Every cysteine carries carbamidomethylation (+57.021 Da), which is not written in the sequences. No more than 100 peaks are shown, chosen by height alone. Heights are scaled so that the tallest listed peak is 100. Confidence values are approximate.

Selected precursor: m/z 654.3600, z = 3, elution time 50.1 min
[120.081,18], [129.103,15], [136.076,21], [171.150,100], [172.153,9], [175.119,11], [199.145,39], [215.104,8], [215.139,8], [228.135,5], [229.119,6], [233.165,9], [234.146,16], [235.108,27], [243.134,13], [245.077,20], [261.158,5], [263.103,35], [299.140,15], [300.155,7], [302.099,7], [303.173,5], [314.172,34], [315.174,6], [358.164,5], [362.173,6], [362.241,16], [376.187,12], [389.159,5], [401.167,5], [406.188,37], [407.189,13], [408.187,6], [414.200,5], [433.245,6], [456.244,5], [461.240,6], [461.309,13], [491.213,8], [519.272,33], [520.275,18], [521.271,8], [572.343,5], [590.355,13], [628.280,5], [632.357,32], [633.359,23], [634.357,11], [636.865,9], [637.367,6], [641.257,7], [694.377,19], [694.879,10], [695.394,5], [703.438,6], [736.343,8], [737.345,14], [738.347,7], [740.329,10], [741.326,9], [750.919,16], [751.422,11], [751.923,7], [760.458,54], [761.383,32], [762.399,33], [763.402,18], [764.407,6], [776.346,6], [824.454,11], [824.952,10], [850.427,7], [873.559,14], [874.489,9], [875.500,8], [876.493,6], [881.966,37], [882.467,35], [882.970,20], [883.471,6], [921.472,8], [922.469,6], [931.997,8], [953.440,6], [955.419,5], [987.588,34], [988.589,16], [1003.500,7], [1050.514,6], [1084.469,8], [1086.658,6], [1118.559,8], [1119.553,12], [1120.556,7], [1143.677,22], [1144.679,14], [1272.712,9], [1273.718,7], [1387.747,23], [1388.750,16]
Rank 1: VVDFIDEGVNIGLEVKSK
ID confidence: confident, 99%
Modifications: none | Monoisotopic mass: 1960.0517 Da | Intensity explained: 62% | Species: Homo sapiens | Order taken from the database: N10-I11, S17-K18
Fragment assignments:
- y2, 234.15
- y3, 362.24
- y4, 461.31
- y5, 590.36
- y6, 703.44
- y7, 760.46
- y9, 987.59
- y10, 1086.66
- y11, 1143.68
- y11^2, 572.34
- y12, 1272.71
- y12^2, 636.87
- y13, 1387.75
- y13^2, 694.38
- y14^2, 750.92
- y15^2, 824.45
- y16^2, 881.97
- b2, 199.15
- b3, 314.17
- b4, 461.24
- y1-H2O, 129.10
- a2, 171.15
- a4, 433.25
- internal VD, 215.10
- internal LE-CO, 215.14
- internal NI, 228.14
- internal ID, 229.12
- internal FI-CO, 233.17
- internal DF-CO, 235.11
- internal LE, 243.13
- internal DE, 245.08
- internal FI, 261.16
- internal DF, 263.10
- internal GLE, 300.16
- internal DEG, 302.10
- internal IDE, 358.16
- internal VDF, 362.17
- internal DFI, 376.19
- internal DEGV, 401.17
- internal DFID, 491.21
- imm F, 120.08
- a2+i, 172.15
- b3+i, 315.17
- y12^2+i, 637.37
- y13^2+i, 694.88
- y14^2+i, 751.42
- y14^2+2i, 751.92
- y15^2+i, 824.95
- y16^2+i, 882.47
- y16^2+2i, 882.97
- y16^2+3i, 883.47
- y9+i, 988.59
- y11+i, 1144.68
- y12+i, 1273.72
- y13+i, 1388.75

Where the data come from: Species sampled: Homo sapiens. The digestion used trypsin. The fragments were produced by HCD.